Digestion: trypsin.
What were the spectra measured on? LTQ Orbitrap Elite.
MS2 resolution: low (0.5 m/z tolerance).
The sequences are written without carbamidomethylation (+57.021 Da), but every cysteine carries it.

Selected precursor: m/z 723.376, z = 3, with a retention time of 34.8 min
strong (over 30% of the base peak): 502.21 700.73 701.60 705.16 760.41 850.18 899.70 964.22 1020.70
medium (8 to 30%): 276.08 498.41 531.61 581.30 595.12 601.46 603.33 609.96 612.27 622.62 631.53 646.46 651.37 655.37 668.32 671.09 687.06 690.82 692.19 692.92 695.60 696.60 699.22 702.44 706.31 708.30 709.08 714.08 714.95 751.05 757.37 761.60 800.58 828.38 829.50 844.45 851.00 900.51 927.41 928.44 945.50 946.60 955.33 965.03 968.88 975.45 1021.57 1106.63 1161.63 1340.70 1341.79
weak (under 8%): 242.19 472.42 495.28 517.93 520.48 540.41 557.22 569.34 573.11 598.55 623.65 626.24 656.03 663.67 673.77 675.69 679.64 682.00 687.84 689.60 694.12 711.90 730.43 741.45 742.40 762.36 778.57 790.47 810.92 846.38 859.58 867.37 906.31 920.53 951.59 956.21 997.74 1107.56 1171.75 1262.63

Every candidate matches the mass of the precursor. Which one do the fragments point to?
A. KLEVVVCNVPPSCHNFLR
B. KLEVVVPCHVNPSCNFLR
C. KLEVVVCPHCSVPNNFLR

C, which is KLEVVVCPHCSVPNNFLR.

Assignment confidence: 0.99
Interpreted peaks: b(2) (242.19), b(5) (569.34), b(10)^2+ (612.27), y(10)^2+ (622.62), b(11)-H2O^2+ or y(5)-NH3 (646.46), b(6)-NH3 (651.37), b(11)^2+ (655.37), b(6) (668.32), y(11)^2+ (671.09), b(12)^2+ (705.16), y(12)^2+ (751.05), y(6) (760.41), y(6) isotope (761.60), y(13)^2+ (800.58), b(7) (828.38), b(7) isotope (829.50), y(14)^2+ (850.18), y(7) (859.58), b(15)^2+ (867.37), y(15)^2+ (899.70), y(8)-H2O (928.44), y(8) (946.60), y(16)^2+ (964.22), b(17)^2+ (997.74), y(17)^2+ (1020.70), y(9) (1106.63), y(9) isotope (1107.56), y(11) (1340.70), y(11) isotope (1341.79)